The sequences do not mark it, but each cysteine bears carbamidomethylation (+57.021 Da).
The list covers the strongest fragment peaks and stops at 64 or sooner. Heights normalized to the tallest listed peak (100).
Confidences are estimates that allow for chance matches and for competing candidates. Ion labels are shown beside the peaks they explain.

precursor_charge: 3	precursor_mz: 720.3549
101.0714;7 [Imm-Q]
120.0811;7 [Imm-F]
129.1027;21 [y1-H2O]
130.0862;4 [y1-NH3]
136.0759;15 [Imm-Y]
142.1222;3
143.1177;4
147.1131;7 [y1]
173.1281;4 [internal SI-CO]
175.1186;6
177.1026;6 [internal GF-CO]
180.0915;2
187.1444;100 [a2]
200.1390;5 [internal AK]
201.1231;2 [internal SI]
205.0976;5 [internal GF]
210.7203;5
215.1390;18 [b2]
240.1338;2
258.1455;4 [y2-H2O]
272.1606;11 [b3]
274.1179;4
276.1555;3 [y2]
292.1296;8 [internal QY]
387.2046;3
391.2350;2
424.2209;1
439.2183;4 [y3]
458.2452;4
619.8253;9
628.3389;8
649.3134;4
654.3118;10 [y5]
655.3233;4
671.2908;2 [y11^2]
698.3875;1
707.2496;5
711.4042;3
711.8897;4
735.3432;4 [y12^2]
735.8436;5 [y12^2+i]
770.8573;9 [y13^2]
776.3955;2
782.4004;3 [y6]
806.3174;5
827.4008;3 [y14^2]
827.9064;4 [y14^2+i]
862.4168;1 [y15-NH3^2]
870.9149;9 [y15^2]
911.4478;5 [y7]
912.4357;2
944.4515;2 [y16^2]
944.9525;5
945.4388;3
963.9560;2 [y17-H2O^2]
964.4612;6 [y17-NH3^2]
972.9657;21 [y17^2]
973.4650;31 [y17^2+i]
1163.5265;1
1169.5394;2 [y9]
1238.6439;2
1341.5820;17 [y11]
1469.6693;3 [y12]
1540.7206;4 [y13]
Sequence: TLGFSIAKGDEEEKSQYEK (firm)
Modifications: none
Mass error: -0.1 ppm
Explained intensity: 80%

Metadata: The sample material stems from Clostridioides difficile 630. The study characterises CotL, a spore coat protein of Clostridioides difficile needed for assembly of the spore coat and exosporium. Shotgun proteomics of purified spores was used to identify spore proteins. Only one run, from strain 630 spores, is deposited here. Experimental condition: strain: 630; material: spores; extract: total spore proteins, urea 8 M. Proteolytic enzyme: trypsin. Fragmentation: HCD; instrument: Q Exactive HF.